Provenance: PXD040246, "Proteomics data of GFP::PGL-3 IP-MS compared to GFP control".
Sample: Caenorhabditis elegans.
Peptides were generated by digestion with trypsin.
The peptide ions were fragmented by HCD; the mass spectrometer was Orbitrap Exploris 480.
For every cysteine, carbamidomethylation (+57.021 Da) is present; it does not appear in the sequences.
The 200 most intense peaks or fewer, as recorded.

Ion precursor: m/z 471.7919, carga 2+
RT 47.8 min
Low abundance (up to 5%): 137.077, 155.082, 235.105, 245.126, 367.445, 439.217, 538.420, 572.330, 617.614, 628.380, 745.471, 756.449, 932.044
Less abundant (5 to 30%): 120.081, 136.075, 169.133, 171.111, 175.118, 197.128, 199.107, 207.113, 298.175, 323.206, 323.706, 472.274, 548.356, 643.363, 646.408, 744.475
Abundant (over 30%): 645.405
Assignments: 175.12 y1+ +R; 548.36 y4+ +FLI; 645.41 y5+ +P; 323.21 y5++; 744.48 y6+ +V; 199.11 b2+ +TP; 298.18 b3+ +V; 628.38 y5-NH3+; 171.11 a2+; 169.13 internal-PV-CO; 197.13 internal-PV; 245.13 internal-PF; 120.08 Imm-F; 323.71 y5++ 13C; 646.41 y5+ 13C
ID: TPVPFLIR (prob. 98%)
Matched intensity: 78% | Cleavages seen: 4 of 7 | Protein's organism: Caenorhabditis elegans | Precursor neutral mass: 941.569 Da | Order taken from the database: T1-P2, F5-I7